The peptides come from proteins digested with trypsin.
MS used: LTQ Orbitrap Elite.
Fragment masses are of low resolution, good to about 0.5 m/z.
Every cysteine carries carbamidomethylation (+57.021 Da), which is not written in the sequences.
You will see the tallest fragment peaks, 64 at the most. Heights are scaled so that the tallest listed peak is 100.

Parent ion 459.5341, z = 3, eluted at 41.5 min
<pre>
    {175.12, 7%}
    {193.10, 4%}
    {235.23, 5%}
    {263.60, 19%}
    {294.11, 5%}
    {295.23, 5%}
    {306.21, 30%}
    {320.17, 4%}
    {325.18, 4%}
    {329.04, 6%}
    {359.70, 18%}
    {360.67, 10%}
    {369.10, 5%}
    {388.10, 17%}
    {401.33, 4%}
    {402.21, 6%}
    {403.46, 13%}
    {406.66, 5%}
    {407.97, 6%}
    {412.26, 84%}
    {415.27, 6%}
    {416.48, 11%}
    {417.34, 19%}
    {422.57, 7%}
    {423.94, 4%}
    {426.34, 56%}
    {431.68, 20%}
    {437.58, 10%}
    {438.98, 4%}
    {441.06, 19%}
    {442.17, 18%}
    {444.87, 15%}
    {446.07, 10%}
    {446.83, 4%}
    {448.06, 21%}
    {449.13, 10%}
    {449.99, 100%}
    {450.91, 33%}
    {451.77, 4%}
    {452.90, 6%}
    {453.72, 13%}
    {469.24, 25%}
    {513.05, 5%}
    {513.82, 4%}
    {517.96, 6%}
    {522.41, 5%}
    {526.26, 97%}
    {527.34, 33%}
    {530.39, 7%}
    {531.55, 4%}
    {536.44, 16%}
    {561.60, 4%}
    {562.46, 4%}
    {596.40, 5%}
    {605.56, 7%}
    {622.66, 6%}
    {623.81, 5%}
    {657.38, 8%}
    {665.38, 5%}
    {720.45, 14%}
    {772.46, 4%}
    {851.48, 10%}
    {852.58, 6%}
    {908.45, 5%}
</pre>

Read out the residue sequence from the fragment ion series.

The 3+ precursor ion, m/z 459.5341, has neutral mass 1375.580 Da.

y series, C-terminal residue first, counted from water plus a proton (19.018):
y1 175.12: +156.10 = R
y2 306.21: +131.09 = M
y3 469.24: +163.03 = Y
y4 526.26: +57.02 = G
y5 657.38: +131.12 = M
y6 772.46: +115.08 = D
Between the last y ion and the whole peptide (MH+): 604.13 = residues left unassigned

Beginning at a proton (1.007), read the b ions from the N-terminus:
b 720.45: +719.44 = residues left unassigned
b 851.48: +131.03 = M
b 908.45: +56.97 = G
The whole peptide (MH+ - H2O) lies 450.13 above the last b ion, matching residues left unassigned

That gives [604.13]DMGYMR; these steps do not settle the rest.

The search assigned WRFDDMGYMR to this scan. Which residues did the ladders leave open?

604.13: WRFD, 604.276 by calculation
Total: 1375.580 Da calculated, 1375.580 Da from the precursor.

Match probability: 0.99
Labelled peaks: {"175.12": "y1", "263.60": "y4++", "306.21": "y2", "325.18": "b2-H2O", "417.34": "b6-H2O++", "426.34": "b6++", "453.72": "precursor-H2O+++", "469.24": "y3", "517.96": "y8++", "526.26": "y4", "527.34": "y4 iso1", "536.44": "b8++", "657.38": "y5", "720.45": "b5", "772.46": "y6", "851.48": "b6", "852.58": "b6 iso1", "908.45": "b7"}